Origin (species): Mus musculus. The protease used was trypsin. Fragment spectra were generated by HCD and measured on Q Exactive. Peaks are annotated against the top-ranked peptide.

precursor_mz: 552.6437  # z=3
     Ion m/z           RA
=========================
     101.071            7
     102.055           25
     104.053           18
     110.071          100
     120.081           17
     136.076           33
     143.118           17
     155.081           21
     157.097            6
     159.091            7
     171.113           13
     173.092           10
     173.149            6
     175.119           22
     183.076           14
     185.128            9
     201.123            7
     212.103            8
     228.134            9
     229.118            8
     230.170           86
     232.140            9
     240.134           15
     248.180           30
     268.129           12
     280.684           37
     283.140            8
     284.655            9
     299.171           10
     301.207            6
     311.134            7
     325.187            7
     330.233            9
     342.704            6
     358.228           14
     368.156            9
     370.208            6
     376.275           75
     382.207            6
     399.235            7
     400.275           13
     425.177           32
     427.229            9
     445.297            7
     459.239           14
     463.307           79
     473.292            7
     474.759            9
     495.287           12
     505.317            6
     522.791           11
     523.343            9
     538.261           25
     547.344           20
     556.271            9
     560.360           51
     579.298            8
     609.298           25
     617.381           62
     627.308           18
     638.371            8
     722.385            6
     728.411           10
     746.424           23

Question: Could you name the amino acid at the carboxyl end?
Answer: K = lysine.

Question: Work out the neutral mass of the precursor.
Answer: First m/z − 1.00728, then × 3: 1654.909 Da.

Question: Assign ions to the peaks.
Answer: 376.275 y(1) +K[TMT6plex], 463.307 y(2) +S, 560.360 y(3) +P, 280.684 y(3)++, 617.381 y(4) +G, 746.424 y(5) +E, 556.271 b(7), 627.308 b(8) +A, 445.297 y(2)-H2O, 183.076 b(2)-H2O, 311.134 b(4)-H2O, 368.156 b(5)-H2O, 425.177 b(6)-H2O, 538.261 b(7)-H2O, 609.298 b(8)-H2O, 722.385 b(9)-H2O, 102.055 a(1), 173.092 a(2), 143.118 int. GL-CO, 155.081 int. GP, 171.113 int. GL, 185.128 int. LA, 201.123 int. VE-CO, 228.134 int. GGL, 229.118 int. VE, 299.171 int. AGGL, 230.170 tag ion

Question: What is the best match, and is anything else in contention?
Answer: EAGAGGLAIAVEGPSK[TMT6plex] (firm)

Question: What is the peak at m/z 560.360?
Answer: The identity of the m/z 560.360 peak is y(3): the last 3 residues (PSK), charge 1+.

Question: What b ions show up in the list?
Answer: b7 and b8.

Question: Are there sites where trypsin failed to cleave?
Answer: It has none.